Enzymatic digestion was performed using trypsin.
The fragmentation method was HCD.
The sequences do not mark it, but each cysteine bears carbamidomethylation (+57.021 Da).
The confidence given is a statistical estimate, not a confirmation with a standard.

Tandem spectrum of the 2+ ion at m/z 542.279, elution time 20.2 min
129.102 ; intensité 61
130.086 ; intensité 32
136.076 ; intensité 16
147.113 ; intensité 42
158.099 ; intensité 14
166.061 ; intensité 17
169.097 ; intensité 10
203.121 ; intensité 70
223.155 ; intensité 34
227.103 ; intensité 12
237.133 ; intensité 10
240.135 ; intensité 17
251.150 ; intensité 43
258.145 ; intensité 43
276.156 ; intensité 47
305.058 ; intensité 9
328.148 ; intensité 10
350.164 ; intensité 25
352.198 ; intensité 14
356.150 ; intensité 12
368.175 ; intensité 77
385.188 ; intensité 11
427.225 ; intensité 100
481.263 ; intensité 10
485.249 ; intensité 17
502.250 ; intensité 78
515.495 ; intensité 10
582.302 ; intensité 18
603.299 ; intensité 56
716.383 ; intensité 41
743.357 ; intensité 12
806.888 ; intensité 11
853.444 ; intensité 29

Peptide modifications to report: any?
No, none.

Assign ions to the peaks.
147.113 -> y1 +K | 276.156 -> y2 +E | 502.250 -> y4 +PE | 603.299 -> y5 +T | 716.383 -> y6 +L | 853.444 -> y7 +H | 427.225 -> y7++ | 368.175 -> b3 +MVH | 481.263 -> b4 +L | 582.302 -> b5 +T | 129.102 -> y1-H2O | 130.086 -> y1-NH3 | 258.145 -> y2-H2O | 350.164 -> b3-H2O | 203.121 -> a2 | 223.155 -> int(HL-CO) | 227.103 -> int(PE) | 237.133 -> int(VH) | 251.150 -> int(HL) | 328.148 -> int(TPE) | 352.198 -> int(HLT)

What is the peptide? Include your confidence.
MVHLTPEEK
Match probability: 0.99

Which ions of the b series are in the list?
b3, b4 and b5.